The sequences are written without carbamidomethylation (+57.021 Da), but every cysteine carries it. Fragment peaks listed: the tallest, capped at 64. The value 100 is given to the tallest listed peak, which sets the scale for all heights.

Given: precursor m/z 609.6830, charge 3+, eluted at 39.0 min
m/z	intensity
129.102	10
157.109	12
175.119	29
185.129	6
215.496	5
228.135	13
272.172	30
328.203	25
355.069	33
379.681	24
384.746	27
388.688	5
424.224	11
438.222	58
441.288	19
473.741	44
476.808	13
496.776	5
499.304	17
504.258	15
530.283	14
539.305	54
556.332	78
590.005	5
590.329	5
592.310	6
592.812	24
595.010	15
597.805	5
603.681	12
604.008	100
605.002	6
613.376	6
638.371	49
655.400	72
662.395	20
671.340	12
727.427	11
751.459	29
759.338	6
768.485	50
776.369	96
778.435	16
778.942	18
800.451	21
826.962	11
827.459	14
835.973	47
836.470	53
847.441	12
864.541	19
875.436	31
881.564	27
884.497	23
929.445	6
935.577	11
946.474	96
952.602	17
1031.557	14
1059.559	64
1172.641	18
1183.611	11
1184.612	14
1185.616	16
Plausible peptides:
#1 RAFEGTNVALLVGARPR (prob. 99%)
Elemental formula: C80H135N27O22
Theoretical neutral mass: 1826.0275 Da
Precursor mass error: -0.2 ppm
Share of listed intensity explained: 85%
Backbone bonds with an ion: 11 of 16
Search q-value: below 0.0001
Organism: Frankia alni
Fragment assignments: y1-H2O at 157.109; y1 at 175.119; internal AL at 185.129; internal VGA at 228.135; y2 at 272.172; y6++ at 328.203; b7-H2O++ at 379.681; y7++ at 384.746; b7++ at 388.688; b8++ at 438.222; y8++ at 441.288; b9++ at 473.741; y9++ at 476.808; b4 at 504.258; b10++ at 530.283; y5-NH3 at 539.305; y5 at 556.332; precursor-H2O+++ at 603.681; precursor-NH3+++ at 604.008; y6-NH3 at 638.371; y6 at 655.400; y13++ at 662.395; y7-NH3 at 751.459; b7-NH3 at 759.338; y7 at 768.485; b7 at 776.369; b15++ at 778.435; b15++ isotope at 778.942; y15++ at 800.451; b16++ at 826.962; y16-NH3++ at 827.459; y16++ at 835.973; y16++ isotope at 836.470; a8 at 847.441; y8-NH3 at 864.541; b8 at 875.436; y8 at 881.564; b9-NH3 at 929.445; y9-NH3 at 935.577; b9 at 946.474; y9 at 952.602; a10 at 1031.557; b10 at 1059.559; b11 at 1172.641

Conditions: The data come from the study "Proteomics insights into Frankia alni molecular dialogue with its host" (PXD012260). Taxonomy: Frankia alni ACN14a. The sample: strain: ACN14a. Proteins were proteolysed with trypsin. The mass spectrometer used for acquisition was Q Exactive.